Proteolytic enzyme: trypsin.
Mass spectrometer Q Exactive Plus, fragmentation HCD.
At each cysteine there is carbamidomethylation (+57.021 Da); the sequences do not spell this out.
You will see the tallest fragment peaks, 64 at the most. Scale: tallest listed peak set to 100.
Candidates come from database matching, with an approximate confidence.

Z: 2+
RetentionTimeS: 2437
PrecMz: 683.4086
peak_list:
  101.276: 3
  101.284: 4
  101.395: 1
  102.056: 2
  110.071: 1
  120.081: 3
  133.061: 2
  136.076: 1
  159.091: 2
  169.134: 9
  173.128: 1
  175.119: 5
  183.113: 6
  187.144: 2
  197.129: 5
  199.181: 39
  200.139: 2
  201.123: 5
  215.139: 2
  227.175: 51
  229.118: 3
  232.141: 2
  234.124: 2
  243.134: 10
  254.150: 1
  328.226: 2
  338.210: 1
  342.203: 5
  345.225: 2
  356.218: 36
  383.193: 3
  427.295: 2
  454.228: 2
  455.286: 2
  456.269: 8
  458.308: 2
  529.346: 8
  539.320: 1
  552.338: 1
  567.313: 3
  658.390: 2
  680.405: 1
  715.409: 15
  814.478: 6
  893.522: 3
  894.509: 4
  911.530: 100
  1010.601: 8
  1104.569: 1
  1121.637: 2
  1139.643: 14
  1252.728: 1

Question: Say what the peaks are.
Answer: 175.119 (y1+ +R); 232.141 (y2+ +G); 345.225 (y3+ +L); 458.308 (y4+ +L); 529.346 (y5+ +A); 658.390 (y6+ +E); 715.409 (y7+ +G); 814.478 (y8+ +V); 911.530 (y9+ +P); 456.269 (y9++); 1010.601 (y10+ +V); 1139.643 (y11+ +E); 1252.728 (y12+ +L); 227.175 (b2+ +IL); 356.218 (b3+ +E); 455.286 (b4+ +V); 552.338 (b5+ +P); 893.522 (y9-H2O+); 894.509 (y9-NH3+); 1121.637 (y11-H2O+); 338.210 (b3-H2O+); 199.181 (a2+); 328.226 (a3+); 427.295 (a4+); 169.134 (VP-CO internal); 197.129 (VP internal); 201.123 (EV-CO internal); 215.139 (LE-CO internal); 229.118 (EV internal); 243.134 (LE internal); 254.150 (PVG internal); 342.203 (LEV internal); 383.193 (PVGE internal); 454.228 (PVGEA internal); 567.313 (PVGEAL internal); 102.056 (Imm-E)

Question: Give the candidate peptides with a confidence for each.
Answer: ILEVPVGEALLGR [almost certain]

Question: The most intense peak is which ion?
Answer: The annotation at m/z 911.530 is y9+, which stands for the last 9 residues (PVGEALLGR), charge 1+.